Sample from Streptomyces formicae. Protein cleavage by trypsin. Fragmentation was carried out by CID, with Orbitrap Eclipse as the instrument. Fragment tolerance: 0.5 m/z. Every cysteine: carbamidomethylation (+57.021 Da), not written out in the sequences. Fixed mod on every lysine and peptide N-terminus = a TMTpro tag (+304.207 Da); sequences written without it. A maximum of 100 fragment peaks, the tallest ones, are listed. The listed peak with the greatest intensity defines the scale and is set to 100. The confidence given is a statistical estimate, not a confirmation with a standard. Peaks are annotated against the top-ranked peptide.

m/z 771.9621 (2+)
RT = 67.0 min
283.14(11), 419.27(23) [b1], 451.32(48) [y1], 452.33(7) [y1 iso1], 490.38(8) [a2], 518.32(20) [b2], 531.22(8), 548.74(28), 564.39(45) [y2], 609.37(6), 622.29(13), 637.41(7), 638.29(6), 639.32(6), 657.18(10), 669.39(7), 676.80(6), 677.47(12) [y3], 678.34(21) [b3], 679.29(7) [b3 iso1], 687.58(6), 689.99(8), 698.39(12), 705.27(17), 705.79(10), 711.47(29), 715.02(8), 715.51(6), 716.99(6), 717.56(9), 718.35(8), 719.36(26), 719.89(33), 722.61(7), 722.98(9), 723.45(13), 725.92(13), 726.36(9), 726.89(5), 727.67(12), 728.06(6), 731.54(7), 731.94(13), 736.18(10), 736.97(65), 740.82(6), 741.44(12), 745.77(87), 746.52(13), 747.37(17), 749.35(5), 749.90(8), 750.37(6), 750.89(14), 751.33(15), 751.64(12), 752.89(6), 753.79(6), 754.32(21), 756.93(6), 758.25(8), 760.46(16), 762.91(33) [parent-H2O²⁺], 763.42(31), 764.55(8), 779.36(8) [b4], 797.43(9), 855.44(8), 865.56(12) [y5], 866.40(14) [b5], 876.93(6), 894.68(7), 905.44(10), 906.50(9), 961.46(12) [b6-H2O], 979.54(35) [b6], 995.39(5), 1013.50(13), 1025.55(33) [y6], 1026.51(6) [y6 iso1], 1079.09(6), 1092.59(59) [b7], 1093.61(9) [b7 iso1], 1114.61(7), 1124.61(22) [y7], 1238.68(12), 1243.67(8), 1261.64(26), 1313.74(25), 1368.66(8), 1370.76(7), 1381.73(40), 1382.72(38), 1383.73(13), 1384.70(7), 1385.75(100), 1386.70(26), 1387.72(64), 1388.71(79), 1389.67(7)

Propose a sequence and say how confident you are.
* NVCTSILK (firm)